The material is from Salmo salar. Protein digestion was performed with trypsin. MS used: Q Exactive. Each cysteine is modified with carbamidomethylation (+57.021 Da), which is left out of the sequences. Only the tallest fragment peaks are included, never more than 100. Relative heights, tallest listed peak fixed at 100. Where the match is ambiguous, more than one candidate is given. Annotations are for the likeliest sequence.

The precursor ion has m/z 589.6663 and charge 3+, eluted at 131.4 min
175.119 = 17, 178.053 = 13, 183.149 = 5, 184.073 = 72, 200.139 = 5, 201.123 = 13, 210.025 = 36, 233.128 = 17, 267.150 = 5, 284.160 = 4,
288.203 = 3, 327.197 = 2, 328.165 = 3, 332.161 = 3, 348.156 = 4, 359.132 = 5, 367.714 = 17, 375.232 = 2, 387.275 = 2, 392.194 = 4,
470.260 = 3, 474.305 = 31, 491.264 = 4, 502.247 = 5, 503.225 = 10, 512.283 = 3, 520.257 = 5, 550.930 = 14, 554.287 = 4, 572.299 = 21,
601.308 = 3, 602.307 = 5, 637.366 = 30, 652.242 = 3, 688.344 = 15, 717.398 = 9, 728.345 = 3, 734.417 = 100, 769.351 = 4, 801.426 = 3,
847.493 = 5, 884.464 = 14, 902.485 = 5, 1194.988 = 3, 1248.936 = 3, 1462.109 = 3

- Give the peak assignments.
  175.119 is y1, 288.203 is y2, 387.275 is y3, 474.305 is y4, 637.366 is y5, 734.417 is y6, 367.714 is y6++, 847.493 is y7, 520.257 is b4, 717.398 is y6-NH3, 502.247 is b4-H2O, 503.225 is b4-NH3, 601.308 is b5-H2O, 602.307 is b5-NH3, 688.344 is b6-H2O, 801.426 is b7-H2O, 902.485 is b8-H2O, 201.123 is internal SL, 348.156 is internal PYS, 392.194 is internal PFF, 491.264 is internal PFFV

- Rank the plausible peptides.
    QPFFVSLTLPYSVIR (0.99)

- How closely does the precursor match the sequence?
  The calculated m/z equals 589.6662; accordingly, the error equals +0.2 ppm.

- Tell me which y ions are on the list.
  y1, y2, y3, y4, y5, y6 and y7.

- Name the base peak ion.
  mz=734.417; ion=y6; description=the last 6 residues (PYSVIR), charge 1+

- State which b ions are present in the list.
  b4.